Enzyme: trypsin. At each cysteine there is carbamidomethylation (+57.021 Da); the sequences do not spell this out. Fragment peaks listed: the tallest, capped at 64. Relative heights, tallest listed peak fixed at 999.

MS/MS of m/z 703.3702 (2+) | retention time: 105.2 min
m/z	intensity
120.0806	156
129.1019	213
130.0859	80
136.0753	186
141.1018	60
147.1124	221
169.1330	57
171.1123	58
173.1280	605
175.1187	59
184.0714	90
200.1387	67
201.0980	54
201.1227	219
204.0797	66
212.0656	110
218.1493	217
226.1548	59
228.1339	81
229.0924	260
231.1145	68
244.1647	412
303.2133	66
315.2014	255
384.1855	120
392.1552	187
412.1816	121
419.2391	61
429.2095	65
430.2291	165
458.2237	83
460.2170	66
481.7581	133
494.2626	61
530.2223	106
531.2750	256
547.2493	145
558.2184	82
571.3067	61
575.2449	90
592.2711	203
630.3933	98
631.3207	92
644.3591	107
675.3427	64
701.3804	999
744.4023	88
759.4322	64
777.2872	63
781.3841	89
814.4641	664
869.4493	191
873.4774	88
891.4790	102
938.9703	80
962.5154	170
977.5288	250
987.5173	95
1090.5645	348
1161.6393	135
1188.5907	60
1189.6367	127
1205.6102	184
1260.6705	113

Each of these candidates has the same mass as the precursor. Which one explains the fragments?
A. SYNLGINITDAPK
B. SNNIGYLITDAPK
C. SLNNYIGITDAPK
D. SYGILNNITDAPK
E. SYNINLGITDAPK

Answer: C

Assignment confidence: 99%
Fragment ions: y1-H2O (129.1019), y1-NH3 (130.0859), imm. Y (136.0753), y1 (147.1124), internal IG (171.1123), a2 (173.1280), internal LN-CO (200.1387), internal NN-CO (201.0980), b2 (201.1227), y2-H2O (226.1548), internal LN (228.1339), internal NN (229.0924), y2 (244.1647), y3 (315.2014), internal NNY (392.1552), b4-NH3 (412.1816), b4 (429.2095), y4 (430.2291), y5 (531.2750), b5-NH3 (575.2449), b5 (592.2711), y6 (644.3591), y7 (701.3804), y8 (814.4641), y9 (977.5288), y11-NH3 (1188.5907), y11 (1205.6102)